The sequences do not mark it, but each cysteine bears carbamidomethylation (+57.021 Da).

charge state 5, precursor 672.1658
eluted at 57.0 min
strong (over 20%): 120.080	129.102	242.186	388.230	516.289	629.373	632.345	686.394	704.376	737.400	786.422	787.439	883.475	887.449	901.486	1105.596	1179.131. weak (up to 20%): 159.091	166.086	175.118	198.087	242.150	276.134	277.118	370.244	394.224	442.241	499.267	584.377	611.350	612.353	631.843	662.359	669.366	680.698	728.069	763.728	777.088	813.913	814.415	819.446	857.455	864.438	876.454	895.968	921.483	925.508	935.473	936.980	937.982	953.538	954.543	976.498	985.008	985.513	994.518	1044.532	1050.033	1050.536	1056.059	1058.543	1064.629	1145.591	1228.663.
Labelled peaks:
  175.118 y1 +R
  388.230 y3 +NV
  516.289 y4 +Q
  629.373 y5 +L
  686.394 y6 +G
  787.439 y7 +T
  394.224 y7(2+)
  901.486 y8 +N
  242.186 b2 +LK
  370.244 b3 +Q
  584.377 b5 +LT
  680.698 b17(3+)
  1056.059 b18(2+) +A
  704.376 b18(3+)
  1105.596 b19(2+) +V
  737.400 b19(3+)
  1179.131 b20(2+) +F
  786.422 b20(3+)
  1228.663 b21(2+) +V
  819.446 b21(3+)
  857.455 b22(3+) +N
  499.267 y4-NH3
  669.366 y6-NH3
  883.475 y8-H2O
  442.241 y8-H2O(2+)
  242.150 internal QL
  120.080 Imm-F
Ranked matches: {"LKQLTPN(+0.98)EIKELEHLHDAVFVNTGLQNVR": "90%"}
Modifications: deamidation on N7; Formula: C149H242N42O46; Calculated mass: 3355.7888 Da; Mass error: +1.1 ppm; Intensity explained: 62%; Cleavages seen: 14 of 28; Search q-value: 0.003; Taxon: Saccharomyces cerevisiae; Neutral mass: 3355.793 Da; Stretches of unproven order: L1-K2, L4-T5, P6-D17, N27-V28

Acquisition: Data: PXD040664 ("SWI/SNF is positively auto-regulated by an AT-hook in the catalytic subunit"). The analysed material came from Saccharomyces cerevisiae. Experimental condition: material: purified SWI/SNF complex bound to nucleosomes; treatment: BS3 crosslinking; dose: 115 uM BS3; time: 2 h crosslinking. Enzyme used for proteolysis: trypsin. Spectra from LTQ Orbitrap Elite, fragmentation method HCD.